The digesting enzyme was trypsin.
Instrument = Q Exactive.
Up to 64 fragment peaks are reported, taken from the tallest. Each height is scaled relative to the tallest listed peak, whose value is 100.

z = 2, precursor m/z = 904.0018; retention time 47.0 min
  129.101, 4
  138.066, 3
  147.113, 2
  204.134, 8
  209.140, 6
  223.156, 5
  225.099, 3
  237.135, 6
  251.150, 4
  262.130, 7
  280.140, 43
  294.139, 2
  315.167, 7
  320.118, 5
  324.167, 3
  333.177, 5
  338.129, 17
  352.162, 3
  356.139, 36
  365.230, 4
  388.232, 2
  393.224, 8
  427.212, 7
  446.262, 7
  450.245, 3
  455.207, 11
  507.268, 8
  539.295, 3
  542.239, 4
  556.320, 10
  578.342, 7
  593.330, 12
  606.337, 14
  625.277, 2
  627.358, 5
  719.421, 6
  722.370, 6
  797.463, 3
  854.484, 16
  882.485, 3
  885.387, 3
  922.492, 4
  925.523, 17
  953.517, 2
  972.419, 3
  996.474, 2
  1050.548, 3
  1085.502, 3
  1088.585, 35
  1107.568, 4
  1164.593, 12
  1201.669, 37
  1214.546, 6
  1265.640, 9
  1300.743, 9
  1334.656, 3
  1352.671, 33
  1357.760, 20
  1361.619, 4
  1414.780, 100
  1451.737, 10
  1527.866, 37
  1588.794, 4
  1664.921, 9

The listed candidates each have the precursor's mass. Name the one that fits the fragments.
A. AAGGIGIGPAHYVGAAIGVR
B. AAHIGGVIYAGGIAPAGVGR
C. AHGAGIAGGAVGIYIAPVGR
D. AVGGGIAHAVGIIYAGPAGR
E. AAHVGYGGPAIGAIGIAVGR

Answer: B
The matched b and y ions number 2 for A, 21 for B, 2 for C, 0 for D and 3 for E.

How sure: 99%
Peaks accounted for: {"388.232": "y4", "556.320": "y6", "627.358": "y7", "797.463": "y9", "854.484": "y10", "925.523": "y11", "1088.585": "y12", "1201.669": "y13", "1300.743": "y14", "1357.760": "y15", "1414.780": "y16", "1527.866": "y17", "1664.921": "y18", "280.140": "b3", "393.224": "b4", "450.245": "b5", "507.268": "b6", "606.337": "b7", "719.421": "b8", "882.485": "b9", "953.517": "b10", "539.295": "y6-NH3", "262.130": "b3-H2O", "365.230": "a4", "578.342": "a7", "223.156": "int. HI-CO", "251.150": "int. HI"}
Probably co-isolated: MSHVSTGGGASLEFLEGK/2 at m/z 903.94, with y1 147.113, y2 204.134, y3 333.177, b3 356.139, y4 446.262, b4 455.207, b5 542.239, y5 593.330, y6 722.370, b10 885.387, y8 922.492, b11 972.419, y10 1050.548, b12 1085.502, y11 1107.568, y12 1164.593, b13 1214.546, y13 1265.640, y14 1352.671, b14 1361.619, y15 1451.737, y16 1588.794